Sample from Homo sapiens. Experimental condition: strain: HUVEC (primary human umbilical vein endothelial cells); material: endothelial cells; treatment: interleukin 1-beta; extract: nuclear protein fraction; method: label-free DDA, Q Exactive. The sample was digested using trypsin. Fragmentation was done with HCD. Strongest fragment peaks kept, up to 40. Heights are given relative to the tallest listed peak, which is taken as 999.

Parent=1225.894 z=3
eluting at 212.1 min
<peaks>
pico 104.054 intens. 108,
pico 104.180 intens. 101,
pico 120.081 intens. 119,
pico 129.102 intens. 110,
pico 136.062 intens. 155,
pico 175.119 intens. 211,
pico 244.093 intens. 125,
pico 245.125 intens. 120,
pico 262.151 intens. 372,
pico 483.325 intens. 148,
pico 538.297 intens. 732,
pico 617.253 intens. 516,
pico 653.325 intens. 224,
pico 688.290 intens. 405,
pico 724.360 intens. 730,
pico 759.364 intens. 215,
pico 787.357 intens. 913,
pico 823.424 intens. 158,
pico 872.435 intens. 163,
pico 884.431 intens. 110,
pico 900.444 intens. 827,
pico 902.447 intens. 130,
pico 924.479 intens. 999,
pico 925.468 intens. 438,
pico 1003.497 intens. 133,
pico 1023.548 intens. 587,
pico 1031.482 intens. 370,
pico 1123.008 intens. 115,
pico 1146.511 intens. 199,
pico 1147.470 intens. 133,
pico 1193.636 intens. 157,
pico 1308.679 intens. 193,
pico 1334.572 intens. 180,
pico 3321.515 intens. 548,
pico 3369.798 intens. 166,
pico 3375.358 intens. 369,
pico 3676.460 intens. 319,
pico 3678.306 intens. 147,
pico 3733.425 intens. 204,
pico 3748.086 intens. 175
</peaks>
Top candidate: RTDEDAVLMDGMTESDTASVNEN[+0.9840]GLVTVADYISR (98%)
Bond coverage: 16 of 33; From protein: RNA-binding protein FXR1 (FXR1, P51114); Organism: Homo sapiens; Stretches of unproven order: R1-D5, G11-M12, T13-E22, N23-L25, Y31-I32
Assignments:
924.479: y8
787.357: b7
900.444: b8
538.297: y4
724.360: y6
1023.548: y9
617.253: b5
688.290: b6
262.151: y2
1031.482: b9
653.325: y5
759.364: a7
175.119: y1
1146.511: b10
1308.679: y12
1334.572: b12
823.424: y7
244.093: NE internal
245.125: y2-NH3
104.054: Imm-M